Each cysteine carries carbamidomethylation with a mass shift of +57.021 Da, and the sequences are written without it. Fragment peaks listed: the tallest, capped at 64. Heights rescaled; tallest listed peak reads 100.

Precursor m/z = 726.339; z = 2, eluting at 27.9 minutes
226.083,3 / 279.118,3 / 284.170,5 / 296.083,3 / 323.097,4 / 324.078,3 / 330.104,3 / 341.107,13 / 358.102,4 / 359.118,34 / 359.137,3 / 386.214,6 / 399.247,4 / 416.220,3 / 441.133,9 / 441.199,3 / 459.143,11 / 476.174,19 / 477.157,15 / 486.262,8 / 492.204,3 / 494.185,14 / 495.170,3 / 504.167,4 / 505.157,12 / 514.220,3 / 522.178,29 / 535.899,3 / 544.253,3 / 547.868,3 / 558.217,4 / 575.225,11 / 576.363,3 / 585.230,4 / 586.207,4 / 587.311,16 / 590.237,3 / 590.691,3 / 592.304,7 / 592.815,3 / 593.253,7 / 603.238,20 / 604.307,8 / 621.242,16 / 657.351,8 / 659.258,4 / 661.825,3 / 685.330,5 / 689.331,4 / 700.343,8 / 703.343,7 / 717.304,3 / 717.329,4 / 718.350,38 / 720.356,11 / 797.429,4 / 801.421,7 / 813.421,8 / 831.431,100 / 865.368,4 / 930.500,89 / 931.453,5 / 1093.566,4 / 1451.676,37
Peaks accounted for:
284.170  y2
486.262  y4
587.311  y5
718.350  y6
831.431  y7
416.220  y7 2+
930.500  y8
1093.566  y9
604.307  y10 2+
661.825  y11 2+
359.118  b3
522.178  b4
621.242  b5
865.368  b7
700.343  y6-H2O
813.421  y7-H2O
341.107  b3-H2O
504.167  b4-H2O
505.157  b4-NH3
603.238  b5-H2O
717.304  b6-NH3
494.185  a4
593.253  a5
717.329  prec-H2O 2+
1451.676  prec
492.204  int. DNYV
Best match: EDNYVIMTTTHK
Confidence: very high
Calculated mass: 1450.6762 Da
Intensity explained: 71%
Bond coverage: 9 of 11
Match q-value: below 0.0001
Source protein: Endoplasmic reticulum lectin (ERLEC1, A0AAA9SSZ3)
Residues: 63-74
Measured neutral mass: 1450.663 Da
Order taken from the database: H11-K12

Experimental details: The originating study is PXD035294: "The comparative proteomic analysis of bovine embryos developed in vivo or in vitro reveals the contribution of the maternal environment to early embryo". The origin of the sample is Bos taurus. Conditions of this sample: material: pool of 4 embryos; time: 4-6 cell stage. Proteins were cut into peptides with trypsin. Instrument used: timsTOF.